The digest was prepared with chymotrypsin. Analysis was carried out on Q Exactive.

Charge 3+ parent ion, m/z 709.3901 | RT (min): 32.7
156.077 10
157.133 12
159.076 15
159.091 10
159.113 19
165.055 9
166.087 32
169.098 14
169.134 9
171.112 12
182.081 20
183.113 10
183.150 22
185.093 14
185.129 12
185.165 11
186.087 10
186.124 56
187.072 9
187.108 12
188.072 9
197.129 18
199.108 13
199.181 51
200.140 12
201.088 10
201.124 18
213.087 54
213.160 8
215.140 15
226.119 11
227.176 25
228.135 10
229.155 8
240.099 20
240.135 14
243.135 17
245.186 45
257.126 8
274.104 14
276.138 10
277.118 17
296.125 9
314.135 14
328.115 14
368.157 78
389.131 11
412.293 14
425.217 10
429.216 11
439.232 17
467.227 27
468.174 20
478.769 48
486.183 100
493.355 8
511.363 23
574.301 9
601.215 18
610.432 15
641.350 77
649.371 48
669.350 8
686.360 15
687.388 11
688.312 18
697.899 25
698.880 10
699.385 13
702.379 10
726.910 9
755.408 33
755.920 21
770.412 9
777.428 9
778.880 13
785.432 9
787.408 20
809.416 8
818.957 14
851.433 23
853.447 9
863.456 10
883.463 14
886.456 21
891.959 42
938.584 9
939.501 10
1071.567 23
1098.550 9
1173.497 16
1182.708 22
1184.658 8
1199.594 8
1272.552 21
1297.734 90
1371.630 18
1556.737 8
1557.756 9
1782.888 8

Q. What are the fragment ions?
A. y2+ +IL at 245.186, b2+ +LL at 227.176, b4+ +GK at 412.293, b5+ +V at 511.363, b6+ +V at 610.432, b9+ +GRD at 938.584, b11+ +LM at 1182.708, b12+ +D at 1297.734, b12++ at 649.371, b13++ +P at 697.899, b14++ +D at 755.408, b17+ +TGD at 1782.888, b17++ at 891.959, b5-H2O+ at 493.355, a2+ at 199.181, internal DTG at 274.104, internal PDT-H2O at 296.125, internal PDT at 314.135, internal DPD at 328.115, internal DTGD at 389.131, internal PDTGD at 486.183

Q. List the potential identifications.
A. LLGKVVGRDLMDPDTGDVIL (confidence 99%)

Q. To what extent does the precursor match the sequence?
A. The expected m/z is 709.3890, making the error +1.5 ppm.

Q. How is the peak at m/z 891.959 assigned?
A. The signal at m/z 891.959 is annotated b17++: the first 17 residues (LLGKVVGRDLMDPDTGD), charge 2+.